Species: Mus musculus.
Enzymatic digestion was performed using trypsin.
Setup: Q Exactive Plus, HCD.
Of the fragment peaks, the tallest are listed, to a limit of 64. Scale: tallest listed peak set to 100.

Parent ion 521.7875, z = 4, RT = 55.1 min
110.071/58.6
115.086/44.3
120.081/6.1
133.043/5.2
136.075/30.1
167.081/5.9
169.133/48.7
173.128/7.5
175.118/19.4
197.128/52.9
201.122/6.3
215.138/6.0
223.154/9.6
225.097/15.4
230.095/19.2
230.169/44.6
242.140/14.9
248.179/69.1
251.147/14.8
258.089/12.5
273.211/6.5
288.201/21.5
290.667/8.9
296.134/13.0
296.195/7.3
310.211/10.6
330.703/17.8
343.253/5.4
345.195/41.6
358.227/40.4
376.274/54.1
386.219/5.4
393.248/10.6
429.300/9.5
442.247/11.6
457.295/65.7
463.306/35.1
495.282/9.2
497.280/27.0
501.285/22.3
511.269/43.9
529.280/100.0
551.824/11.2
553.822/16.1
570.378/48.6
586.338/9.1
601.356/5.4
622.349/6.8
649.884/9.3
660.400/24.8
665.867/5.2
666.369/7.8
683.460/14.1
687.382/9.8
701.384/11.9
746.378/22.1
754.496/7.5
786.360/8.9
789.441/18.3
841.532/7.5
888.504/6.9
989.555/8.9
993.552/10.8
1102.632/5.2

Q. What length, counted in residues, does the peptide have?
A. 14 residues.

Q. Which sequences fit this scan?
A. [TMT6plex]-DPSPC[Carbamidomethyl]PVITVEHFK[TMT6plex] (0.99)

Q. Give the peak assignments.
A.
376.274	y1
660.400	y3
330.703	y3^2
789.441	y4
888.504	y5
989.555	y6
495.282	y6^2
1102.632	y7
551.824	y7^2
601.356	y8^2
649.884	y9^2
345.195	b1
442.247	b2
529.280	b3
786.360	b5
386.219	y4-18^2
511.269	b3-18
501.285	a3
310.211	internal PVI
110.071	immonium H
120.081	immonium F
133.043	immonium C(cam)
230.169	intact tag

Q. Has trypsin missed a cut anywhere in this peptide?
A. No site was missed.

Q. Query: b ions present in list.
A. b1, b2, b3 and b5.

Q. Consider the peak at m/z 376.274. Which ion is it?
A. The peak at m/z 376.274 is y1: the last residue (K), charge 1+.